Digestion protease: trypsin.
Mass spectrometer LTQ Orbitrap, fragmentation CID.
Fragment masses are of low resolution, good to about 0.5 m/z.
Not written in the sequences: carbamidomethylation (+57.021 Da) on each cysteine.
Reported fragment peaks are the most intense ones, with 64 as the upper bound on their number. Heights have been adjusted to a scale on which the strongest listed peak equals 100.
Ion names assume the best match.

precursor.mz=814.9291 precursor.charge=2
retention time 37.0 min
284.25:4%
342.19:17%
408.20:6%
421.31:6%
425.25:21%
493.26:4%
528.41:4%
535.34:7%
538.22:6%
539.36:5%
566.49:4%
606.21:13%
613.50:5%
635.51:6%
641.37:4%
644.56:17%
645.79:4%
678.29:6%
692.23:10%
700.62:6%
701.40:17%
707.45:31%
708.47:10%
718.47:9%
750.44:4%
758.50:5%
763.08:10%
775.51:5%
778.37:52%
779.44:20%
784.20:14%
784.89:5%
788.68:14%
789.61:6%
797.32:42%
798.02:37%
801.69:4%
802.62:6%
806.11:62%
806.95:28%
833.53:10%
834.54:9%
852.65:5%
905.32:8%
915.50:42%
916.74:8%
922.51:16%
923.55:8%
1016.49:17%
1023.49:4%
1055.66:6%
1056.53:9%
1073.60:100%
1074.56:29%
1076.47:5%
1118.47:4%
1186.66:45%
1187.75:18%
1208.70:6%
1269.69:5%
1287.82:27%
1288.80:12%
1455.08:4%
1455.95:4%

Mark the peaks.
y10 1073.60
parent-H2O++ 806.11
y7 778.37
y11 1186.66
y8 915.50
y6 707.45
y10 M+1 1074.56
y12 1287.82
b4-H2O 425.25
y7 M+1 779.44
y11 M+1 1187.75
y12++ 644.56
y9 1016.49
b3 342.19
b9 922.51
y5 606.21
y12 M+1 1288.80
b8-H2O 833.53
y6 M+1 708.47
y10-NH3 1056.53
b9 M+1 923.55
y4 535.34
y10-H2O 1055.66
b5-H2O 538.22
b12 1208.70
y3 421.31
b6 613.50
y12-H2O 1269.69
b10 1023.49

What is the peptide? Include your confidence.
NNLTLGTHATANFVR [99%]

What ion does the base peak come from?
m/z: 1073.60 | Ion: y10 | Description: the last 10 residues (GTHATANFVR), charge 1+

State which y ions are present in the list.
y3, y4, y5, y6, y7, y8, y9, y10, y11 and y12.

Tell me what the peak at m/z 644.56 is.
The signal at m/z 644.56 corresponds to y12++, namely the last 12 residues (TLGTHATANFVR), charge 2+.